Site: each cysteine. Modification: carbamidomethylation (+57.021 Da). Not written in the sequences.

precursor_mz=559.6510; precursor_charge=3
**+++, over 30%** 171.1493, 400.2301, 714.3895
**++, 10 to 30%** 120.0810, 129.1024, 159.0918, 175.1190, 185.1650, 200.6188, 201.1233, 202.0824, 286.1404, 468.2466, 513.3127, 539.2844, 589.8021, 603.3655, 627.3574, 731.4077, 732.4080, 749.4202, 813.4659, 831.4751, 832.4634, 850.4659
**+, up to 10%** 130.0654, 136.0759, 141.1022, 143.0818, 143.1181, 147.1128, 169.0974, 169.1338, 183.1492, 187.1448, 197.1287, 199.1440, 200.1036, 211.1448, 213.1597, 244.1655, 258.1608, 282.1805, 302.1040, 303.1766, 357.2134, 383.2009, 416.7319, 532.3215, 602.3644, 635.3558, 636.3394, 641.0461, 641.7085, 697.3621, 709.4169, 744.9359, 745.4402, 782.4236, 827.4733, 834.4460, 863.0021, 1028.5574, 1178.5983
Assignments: y1 at 175.12, y3 at 303.18, y4 at 400.23, y4^2 at 200.62, y5 at 513.31, y6 at 627.36, y7 at 714.39, y8 at 827.47, b2 at 169.10, b3 at 282.18, b6 at 539.28, b7 at 636.34, b8 at 749.42, b9 at 850.47, y4-NH3 at 383.20, y7-NH3 at 697.36, b8-H2O at 731.41, b9-H2O at 832.46, a2 at 141.10, PL-CO internal at 183.15, IS internal at 201.12, SN internal at 202.08, PL internal at 211.14, PLAGE internal at 468.25
Proposed peptides:
- APLAGEPLTISNIPAGR (99%)
Modifications: none; Precursor error: +3.2 ppm; Share of listed intensity explained: 49%; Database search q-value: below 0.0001; Measured neutral mass: 1675.931 Da; Order taken from the database: A1-P2, A4-E6, A15-G16

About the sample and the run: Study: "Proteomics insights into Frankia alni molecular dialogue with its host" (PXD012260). Sample source (organism): Frankia alni ACN14a. The sample: strain: ACN14a. Digestion protease: trypsin. For these measurements the instrument was Q Exactive.